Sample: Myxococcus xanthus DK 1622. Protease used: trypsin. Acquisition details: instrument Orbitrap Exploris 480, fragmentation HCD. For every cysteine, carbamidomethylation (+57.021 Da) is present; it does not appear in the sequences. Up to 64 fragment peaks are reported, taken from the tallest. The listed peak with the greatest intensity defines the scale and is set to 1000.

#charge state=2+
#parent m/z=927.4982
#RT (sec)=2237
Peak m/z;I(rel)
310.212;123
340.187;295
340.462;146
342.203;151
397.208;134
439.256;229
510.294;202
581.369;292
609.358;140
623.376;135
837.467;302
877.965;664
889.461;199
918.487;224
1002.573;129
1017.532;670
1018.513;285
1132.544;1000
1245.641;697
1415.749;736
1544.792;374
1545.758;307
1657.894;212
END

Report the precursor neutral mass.
That works out to 1852.982 Da: (m/z − 1.00728) × 2.

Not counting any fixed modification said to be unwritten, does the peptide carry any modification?
None.

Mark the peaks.
889.46,y7
1017.53,y9
1132.54,y10
1245.64,y11
1415.75,y13
1544.79,y14
1657.89,y15
877.97,y16++
310.21,b3
439.26,b4
609.36,b6
837.47,b8
581.37,a6
918.49,precursor-H2O++
340.19,int(PIE)
342.20,int(LLD)
397.21,int(PIEG)
510.29,int(PIEGL)
623.38,int(PIEGLL)

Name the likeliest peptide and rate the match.
VPIEGLLDGATEELELR
Assignment confidence: 0.99
Other contenders: n/a

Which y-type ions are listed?
y7, y9, y10, y11, y13, y14, y15 and y16.

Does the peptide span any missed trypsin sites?
There are none.

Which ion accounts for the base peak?
The ion observed at m/z 1132.544 is y10. It represents the last 10 residues (DGATEELELR), charge 1+.

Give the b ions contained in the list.
b3, b4, b6 and b8.